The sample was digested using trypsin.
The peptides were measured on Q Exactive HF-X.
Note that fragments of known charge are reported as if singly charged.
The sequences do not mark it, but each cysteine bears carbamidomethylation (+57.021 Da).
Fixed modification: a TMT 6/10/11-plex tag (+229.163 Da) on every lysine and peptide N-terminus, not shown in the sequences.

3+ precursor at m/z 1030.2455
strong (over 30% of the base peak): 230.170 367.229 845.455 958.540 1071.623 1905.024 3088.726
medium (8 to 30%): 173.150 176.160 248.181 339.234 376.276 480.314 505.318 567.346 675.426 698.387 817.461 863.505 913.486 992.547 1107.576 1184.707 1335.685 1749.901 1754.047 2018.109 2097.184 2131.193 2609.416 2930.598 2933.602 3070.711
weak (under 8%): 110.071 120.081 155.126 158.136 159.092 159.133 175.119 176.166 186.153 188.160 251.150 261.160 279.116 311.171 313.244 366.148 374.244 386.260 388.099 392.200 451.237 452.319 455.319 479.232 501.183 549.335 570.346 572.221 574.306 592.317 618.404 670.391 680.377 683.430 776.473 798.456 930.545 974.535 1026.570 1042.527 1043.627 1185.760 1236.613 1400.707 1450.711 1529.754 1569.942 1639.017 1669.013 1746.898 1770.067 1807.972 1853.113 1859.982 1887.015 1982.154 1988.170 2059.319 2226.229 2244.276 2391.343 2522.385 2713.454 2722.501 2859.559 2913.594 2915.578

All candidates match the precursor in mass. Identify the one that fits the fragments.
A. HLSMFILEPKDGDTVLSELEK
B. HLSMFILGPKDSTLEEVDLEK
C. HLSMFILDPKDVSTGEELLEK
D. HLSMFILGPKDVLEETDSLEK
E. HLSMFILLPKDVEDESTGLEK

Choice E, HLSMFILLPKDVEDESTGLEK.

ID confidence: almost certain
Peak labels:
y1	376.276
y2	505.318
y3	618.404
y4	675.426
y5	776.473
y6	863.505
y7	992.547
y8	1107.576
y9	1236.613
y10	1335.685
y11	1450.711
y12	1807.972
y13	1905.024
y14	2018.109
y15	2131.193
y16	2244.276
y17	2391.343
y18	2522.385
y19	2609.416
y20	2722.501
b1	367.229
b2	480.314
b3	567.346
b4	698.387
b5	845.455
b6	958.540
b7	1071.623
b8	1184.707
b10	1639.017
b11	1754.047
b12	1853.113
b13	1982.154
b14	2097.184
b15	2226.229
b20	2713.454
y7-H2O	974.535
y13-H2O	1887.015
b3-H2O	549.335
b4-H2O	680.377
a1	339.234
a2	452.319
a4	670.391
a5	817.461
a6	930.545
a7	1043.627
prec	3088.726
int(FI)	261.160
int(MF)	279.116
int(SMF)	366.148
int(FIL)	374.244
int(MFI)	392.200
int(PK)	455.319
int(LSMF)	479.232
int(PKD)	570.346
int(LPKD)	683.430
int(PKDVE)	798.456
int(PKDVED)	913.486
H immonium	110.071
F immonium	120.081
cleaved tag	230.170